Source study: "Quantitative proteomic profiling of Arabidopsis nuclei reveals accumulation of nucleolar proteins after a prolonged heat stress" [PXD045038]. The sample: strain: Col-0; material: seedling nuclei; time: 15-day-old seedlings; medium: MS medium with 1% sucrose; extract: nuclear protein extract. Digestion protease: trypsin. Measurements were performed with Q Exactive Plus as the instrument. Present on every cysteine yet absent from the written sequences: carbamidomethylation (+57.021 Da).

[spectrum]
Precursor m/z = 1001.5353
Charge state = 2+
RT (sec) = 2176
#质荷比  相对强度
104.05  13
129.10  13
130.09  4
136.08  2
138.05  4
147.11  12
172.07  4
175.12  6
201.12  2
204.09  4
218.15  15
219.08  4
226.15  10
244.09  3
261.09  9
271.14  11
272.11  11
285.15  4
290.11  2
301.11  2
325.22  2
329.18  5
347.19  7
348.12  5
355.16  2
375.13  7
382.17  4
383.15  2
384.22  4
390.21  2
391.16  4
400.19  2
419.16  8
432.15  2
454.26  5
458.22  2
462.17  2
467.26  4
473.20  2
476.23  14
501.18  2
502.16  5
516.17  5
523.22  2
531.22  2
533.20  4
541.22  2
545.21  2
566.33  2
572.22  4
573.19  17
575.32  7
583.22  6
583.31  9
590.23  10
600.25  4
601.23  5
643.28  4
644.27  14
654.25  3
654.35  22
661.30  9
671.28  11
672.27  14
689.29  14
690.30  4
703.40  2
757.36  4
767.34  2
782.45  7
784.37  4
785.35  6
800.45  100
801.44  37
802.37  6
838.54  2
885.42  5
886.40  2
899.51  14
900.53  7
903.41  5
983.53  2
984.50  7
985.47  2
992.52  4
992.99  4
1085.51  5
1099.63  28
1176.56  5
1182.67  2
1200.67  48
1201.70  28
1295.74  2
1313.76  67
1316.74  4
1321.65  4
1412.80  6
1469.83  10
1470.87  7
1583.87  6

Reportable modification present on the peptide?
None.

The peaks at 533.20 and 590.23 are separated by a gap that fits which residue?
The step is 57.03; glycine (G) has residue mass 57.02 and matches it.

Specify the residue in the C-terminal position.
Residue: lysine (K).

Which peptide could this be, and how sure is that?
ASMENGVLTVTVPKVEEAK, 0.99

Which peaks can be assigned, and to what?
y1 147.11, y2 218.15, y3 347.19, y4 476.23, y6 703.40, y7 800.45, y8 899.51, y10 1099.63, y11 1200.67, y12 1313.76, y14 1469.83, y15 1583.87, b3 290.11, b4 419.16, b5 533.20, b6 590.23, b7 689.29, b8 802.37, b9 903.41, y1-H2O 129.10, y1-NH3 130.09, y2-NH3 201.12, y3-H2O 329.18, y4-H2O 458.22, y7-H2O 782.45, y9-NH3 983.53, y11-H2O 1182.67, y12-H2O 1295.74, b3-H2O 272.11, b5-NH3 516.17, b6-H2O 572.22, b6-NH3 573.19, b7-H2O 671.28, b7-NH3 672.27, b8-H2O 784.37, b8-NH3 785.35, b9-H2O 885.42, b9-NH3 886.40, b10-NH3 985.47, b11-H2O 1085.51, a4 391.16, a7 661.30, prec-H2O++ 992.52, int. NG 172.07, int. SM 219.08, int. PK 226.15, int. EN 244.09, int. ME 261.09, int. NGV 271.14, int. ENG 301.11, int. VPK 325.22, int. SME 348.12, int. MEN 375.13, int. NGVL 384.22, int. MENG 432.15, int. PKVE 454.26, int. PKVEE 583.31, Imm-M 104.05

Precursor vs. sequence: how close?
m/z (calc) = 1001.5299; error = +5.4 ppm.

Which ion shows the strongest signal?
The peak at m/z 800.45 belongs to y7, i.e. the last 7 residues (PKVEEAK), charge 1+.